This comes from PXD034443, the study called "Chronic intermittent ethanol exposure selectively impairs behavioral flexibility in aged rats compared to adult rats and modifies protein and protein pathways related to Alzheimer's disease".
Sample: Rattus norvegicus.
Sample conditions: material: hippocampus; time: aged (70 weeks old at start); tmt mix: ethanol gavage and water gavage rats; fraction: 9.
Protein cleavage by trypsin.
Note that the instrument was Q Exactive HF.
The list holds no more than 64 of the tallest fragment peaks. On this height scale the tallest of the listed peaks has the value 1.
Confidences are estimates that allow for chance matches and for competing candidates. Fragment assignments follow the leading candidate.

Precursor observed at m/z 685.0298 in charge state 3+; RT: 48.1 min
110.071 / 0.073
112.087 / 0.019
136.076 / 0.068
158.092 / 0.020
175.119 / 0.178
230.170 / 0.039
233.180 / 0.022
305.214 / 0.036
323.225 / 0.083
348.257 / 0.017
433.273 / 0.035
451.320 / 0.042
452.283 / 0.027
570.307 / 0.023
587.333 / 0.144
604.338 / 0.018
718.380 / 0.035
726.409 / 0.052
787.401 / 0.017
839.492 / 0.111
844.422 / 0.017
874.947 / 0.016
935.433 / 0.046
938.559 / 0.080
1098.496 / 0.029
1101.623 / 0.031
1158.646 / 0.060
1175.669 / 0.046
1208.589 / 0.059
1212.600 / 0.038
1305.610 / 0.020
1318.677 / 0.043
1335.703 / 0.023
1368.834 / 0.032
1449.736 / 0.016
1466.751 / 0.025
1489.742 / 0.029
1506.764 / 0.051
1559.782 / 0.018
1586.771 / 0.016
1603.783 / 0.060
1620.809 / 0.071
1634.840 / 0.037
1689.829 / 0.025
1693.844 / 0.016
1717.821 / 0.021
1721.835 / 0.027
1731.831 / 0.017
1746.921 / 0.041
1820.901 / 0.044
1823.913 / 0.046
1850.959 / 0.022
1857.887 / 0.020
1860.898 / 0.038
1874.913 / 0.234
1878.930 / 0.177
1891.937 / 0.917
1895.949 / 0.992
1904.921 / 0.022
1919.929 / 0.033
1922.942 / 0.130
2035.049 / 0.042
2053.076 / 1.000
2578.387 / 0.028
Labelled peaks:
175.119,y1 +R
587.333,y5
1175.669,y10
1335.703,y11 +C[Carbamidomethyl]
1449.736,y12 +N
1506.764,y13 +G
1620.809,y14 +N
433.273,b1 +[TMTpro]-Q
604.338,b3 +NG
718.380,b4 +N
935.433,b6 +C[Carbamidomethyl]G
1098.496,b7 +Y
1466.751,b10 +VLR
1634.840,b12 +PA
158.092,y1-NH3
570.307,y5-NH3
726.409,y6-NH3
839.492,y7-NH3
938.559,y8-NH3
1101.623,y9-NH3
1158.646,y10-NH3
1318.677,y11-NH3
1489.742,y13-NH3
1603.783,y14-NH3
2053.076,precursor
112.087,Imm-R-NH3
136.076,Imm-Y
305.214,cleaved tag
Sequence: [TMTpro]-QNGNC[Carbamidomethyl]GYVLRPAIMR [99%]
Mods: a TMTpro tag on the N-terminus and carbamidomethylation on C5 | Calculated mass: 2052.0682 Da | Cleavages seen: 10 of 14 | Protein: Phosphoinositide phospholipase C (Plcl2, F1M324) | Residues: 721-735 | Residues whose order the peaks leave open: V8-R10, P11-A12, I13-M14